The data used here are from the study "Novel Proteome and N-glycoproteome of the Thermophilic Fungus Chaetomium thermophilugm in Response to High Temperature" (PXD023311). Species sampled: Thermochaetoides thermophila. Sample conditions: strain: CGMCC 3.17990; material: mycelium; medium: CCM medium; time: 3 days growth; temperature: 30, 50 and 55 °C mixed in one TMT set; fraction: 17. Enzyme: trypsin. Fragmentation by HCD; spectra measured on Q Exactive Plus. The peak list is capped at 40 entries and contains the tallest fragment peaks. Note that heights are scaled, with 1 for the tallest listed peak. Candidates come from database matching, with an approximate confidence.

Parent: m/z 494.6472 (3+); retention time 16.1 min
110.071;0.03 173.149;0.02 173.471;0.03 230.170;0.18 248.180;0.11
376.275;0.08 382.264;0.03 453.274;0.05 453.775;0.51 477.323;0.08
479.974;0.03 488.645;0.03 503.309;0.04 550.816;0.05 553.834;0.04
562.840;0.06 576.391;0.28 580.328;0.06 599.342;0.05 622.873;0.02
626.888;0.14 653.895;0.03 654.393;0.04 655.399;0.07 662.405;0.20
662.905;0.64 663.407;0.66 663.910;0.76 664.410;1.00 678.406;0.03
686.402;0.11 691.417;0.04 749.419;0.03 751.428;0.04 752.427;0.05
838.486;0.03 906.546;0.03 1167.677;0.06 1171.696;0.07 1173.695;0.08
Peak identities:
  376.28 y1 +K(+229.16)
  477.32 y2 +T
  576.39 y3 +V
  691.42 y4 +D
  838.49 y5 +F
  906.55 b4
  453.78 b4^2
  503.31 b5^2 +V
  553.83 b6^2 +T
  488.65 prec-H2O^3
  230.17 tag ion
Ranking:
* (+229.16)-GK(+229.16)FDVTK(+229.16): secure
Calculated monoisotopic mass: 1480.9222 Da | Mass error: -1.6 ppm | Protein: ribonuclease Z (CTHT_0022280, G0S423) | Species: Chaetomium thermophilum | Observed mass: 1480.920 Da